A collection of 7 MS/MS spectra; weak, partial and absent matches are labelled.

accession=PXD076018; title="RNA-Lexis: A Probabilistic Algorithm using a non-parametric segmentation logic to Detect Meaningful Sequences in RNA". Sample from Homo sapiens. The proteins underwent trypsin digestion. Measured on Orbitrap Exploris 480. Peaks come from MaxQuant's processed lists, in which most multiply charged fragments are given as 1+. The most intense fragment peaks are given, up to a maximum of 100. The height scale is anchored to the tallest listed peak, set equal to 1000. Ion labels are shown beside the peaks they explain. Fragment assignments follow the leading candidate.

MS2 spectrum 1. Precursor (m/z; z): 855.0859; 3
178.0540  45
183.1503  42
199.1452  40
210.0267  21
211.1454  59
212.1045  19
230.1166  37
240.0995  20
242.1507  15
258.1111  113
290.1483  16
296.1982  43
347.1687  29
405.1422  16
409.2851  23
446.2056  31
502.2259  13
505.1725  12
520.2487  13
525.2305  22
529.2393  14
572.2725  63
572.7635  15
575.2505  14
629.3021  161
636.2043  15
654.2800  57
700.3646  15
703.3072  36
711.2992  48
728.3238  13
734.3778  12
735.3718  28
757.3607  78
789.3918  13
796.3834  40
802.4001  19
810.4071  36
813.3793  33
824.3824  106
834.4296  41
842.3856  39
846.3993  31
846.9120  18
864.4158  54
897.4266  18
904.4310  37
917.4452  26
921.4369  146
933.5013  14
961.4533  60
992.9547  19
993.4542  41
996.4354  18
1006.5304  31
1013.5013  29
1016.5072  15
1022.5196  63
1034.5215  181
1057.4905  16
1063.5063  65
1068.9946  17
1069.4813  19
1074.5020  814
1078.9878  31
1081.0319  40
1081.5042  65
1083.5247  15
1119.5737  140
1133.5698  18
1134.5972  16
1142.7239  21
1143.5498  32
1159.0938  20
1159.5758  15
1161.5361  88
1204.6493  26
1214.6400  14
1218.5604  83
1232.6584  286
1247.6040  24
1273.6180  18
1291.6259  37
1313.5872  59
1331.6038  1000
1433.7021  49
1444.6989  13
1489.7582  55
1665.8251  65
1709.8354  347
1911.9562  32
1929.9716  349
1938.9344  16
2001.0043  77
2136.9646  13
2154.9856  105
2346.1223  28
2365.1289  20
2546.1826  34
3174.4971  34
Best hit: unassigned

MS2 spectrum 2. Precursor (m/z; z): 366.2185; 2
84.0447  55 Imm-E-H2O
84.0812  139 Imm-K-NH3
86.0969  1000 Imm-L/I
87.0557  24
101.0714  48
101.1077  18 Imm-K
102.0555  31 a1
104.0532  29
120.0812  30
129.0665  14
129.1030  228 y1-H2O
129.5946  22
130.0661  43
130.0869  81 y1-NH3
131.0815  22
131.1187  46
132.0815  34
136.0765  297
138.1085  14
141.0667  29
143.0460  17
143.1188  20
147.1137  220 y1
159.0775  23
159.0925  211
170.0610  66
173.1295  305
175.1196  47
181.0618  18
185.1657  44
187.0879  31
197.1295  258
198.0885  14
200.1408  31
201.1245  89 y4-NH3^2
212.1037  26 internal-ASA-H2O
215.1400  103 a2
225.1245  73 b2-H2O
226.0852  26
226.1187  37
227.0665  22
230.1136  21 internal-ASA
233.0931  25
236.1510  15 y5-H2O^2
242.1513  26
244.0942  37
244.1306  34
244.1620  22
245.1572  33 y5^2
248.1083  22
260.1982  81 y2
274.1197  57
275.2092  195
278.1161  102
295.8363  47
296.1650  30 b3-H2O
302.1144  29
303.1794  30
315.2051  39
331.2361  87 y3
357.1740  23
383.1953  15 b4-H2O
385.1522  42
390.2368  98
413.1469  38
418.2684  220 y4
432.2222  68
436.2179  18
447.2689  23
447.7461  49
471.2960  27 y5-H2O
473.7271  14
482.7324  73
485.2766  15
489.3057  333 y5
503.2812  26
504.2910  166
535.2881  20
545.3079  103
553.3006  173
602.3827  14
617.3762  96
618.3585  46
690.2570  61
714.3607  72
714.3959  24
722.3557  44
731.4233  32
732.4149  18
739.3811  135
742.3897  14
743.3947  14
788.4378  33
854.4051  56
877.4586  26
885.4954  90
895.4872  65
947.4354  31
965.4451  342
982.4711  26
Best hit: ELASALK
P(correct): 95%
Other contenders: nothing close
Monoisotopic mass: 730.4225 Da
Share of listed intensity explained: 39%
Cleavages seen: 5 of 6
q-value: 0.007

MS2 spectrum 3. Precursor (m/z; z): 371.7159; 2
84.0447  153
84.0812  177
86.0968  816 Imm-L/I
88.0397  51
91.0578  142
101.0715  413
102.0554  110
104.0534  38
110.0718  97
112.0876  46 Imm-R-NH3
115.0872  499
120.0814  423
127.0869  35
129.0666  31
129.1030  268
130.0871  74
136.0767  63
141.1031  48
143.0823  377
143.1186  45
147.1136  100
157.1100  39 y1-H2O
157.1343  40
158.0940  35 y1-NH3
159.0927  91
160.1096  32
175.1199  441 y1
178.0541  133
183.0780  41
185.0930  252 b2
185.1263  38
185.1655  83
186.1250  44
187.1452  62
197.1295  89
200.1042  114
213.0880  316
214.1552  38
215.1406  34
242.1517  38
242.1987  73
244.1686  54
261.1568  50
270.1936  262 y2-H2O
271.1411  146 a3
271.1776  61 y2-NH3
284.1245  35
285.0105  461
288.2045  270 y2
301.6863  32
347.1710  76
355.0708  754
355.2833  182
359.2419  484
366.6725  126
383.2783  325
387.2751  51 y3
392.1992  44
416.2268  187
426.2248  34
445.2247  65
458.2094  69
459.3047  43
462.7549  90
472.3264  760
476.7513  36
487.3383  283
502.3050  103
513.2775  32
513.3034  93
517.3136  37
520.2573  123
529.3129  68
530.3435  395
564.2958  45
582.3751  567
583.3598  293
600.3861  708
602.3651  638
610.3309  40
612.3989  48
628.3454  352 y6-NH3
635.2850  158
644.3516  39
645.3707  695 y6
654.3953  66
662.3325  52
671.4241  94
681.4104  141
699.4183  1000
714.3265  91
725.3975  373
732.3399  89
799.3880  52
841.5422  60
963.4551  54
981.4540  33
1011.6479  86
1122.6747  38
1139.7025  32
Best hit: PSNGVLR
P(correct): 55%
Other contenders: nothing close

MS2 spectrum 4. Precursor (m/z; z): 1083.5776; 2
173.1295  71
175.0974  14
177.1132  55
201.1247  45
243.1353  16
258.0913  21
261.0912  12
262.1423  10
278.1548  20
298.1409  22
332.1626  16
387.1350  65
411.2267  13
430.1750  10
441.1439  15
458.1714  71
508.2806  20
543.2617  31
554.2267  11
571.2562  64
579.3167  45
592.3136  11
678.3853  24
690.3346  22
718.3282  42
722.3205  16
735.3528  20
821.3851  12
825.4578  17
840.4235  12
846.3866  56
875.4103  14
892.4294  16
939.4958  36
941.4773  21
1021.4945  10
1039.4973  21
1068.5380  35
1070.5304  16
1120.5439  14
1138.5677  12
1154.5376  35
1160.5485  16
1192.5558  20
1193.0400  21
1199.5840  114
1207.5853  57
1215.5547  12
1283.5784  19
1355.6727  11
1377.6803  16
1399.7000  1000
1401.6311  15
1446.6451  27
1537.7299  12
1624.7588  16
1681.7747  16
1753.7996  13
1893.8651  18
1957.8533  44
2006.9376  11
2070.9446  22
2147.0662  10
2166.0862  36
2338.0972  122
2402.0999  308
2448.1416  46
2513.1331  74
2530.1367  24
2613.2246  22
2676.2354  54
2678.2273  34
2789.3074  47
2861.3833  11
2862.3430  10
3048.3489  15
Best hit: no peptide assigned

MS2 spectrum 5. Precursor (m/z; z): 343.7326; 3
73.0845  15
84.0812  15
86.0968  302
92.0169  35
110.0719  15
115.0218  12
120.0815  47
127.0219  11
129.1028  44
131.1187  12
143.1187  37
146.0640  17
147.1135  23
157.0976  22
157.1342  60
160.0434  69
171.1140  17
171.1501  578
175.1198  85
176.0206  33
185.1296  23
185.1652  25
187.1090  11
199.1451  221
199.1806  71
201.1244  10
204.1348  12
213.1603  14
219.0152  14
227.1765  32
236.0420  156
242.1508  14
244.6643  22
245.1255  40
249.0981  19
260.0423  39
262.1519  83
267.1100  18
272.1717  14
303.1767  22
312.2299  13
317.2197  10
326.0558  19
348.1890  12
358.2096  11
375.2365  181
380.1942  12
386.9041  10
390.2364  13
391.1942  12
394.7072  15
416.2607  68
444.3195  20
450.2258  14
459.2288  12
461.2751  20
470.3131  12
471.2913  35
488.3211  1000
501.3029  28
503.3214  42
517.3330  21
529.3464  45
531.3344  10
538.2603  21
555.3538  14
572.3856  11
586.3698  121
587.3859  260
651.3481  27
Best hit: unassigned

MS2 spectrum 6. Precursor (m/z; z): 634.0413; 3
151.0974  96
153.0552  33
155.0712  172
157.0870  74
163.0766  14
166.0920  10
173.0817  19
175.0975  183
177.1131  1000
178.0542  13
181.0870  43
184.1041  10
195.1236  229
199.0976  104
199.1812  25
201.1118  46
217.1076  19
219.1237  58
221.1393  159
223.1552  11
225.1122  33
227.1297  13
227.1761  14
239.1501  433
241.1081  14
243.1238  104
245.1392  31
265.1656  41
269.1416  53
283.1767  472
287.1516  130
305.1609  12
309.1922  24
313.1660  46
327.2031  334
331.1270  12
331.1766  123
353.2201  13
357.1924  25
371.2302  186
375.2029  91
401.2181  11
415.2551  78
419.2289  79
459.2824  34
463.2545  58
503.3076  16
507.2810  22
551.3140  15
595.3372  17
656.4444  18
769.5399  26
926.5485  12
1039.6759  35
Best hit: unidentified

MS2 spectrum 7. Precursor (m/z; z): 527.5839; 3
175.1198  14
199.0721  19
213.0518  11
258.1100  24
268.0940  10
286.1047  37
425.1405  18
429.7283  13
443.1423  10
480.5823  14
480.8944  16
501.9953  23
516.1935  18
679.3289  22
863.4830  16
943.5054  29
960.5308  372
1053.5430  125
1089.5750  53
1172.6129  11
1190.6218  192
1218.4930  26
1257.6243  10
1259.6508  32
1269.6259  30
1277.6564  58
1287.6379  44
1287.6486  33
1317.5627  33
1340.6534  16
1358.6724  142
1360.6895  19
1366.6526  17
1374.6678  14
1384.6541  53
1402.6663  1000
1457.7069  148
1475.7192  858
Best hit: unidentified